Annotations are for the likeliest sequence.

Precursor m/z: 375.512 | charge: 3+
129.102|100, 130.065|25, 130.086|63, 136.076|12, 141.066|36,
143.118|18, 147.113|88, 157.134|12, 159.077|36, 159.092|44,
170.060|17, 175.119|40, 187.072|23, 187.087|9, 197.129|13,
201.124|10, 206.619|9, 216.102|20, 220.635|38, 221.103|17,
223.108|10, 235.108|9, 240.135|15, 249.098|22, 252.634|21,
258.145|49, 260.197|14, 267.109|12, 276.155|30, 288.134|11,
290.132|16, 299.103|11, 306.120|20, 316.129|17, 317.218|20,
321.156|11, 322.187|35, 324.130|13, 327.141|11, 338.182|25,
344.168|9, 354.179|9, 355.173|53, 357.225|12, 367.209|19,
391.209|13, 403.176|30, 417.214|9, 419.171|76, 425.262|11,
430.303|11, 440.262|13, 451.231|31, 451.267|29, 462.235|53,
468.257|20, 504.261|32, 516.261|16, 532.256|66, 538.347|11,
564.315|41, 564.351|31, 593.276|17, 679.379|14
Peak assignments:
ion	m/z
y_1-H2O	129.102
y_1-NH3	130.086
y_1	147.113
imm(W)	159.092
y_3-NH3++	223.108
y_2-H2O	258.145
y_2	276.155
y_4-H2O++	288.134
prec-CH4SO+++	354.179
b_3-CH4SO	355.173
b_3	419.171
y_3	462.235
b_4-CH4SO	468.257
a_4	504.261
int(RDIM)	516.261
b_4	532.256
y_4	593.276
Proposed peptide: M[Oxidation]RDIMWEK [almost certain]
Mods: oxidation on M1
Theoretical neutral mass: 1123.5154 Da
Bonds covered: 5 of 7
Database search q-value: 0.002
Organism: Sulfurospirillum multivorans
Residues whose order the peaks leave open: M1-D3

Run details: The study covers Sulfurospirillum multivorans and Sulfurospirillum cavolei NBRC 109482. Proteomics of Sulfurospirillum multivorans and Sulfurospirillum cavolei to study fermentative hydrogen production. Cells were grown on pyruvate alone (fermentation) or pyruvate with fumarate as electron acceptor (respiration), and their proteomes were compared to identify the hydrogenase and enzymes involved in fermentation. Cells lysed by bead mill; crude extract run briefly into SDS gel, band excised, reduced, alkylated, trypsin digested, ZipTip desalted; nano-LC C18 90 min gradient, Orbitrap Fusion DDA with HCD. Sample conditions: material: cells; extract: crude extract, short SDS gel cleanup. Protease: trypsin. Tandem mass spectra were obtained on Orbitrap Fusion by means of HCD fragmentation.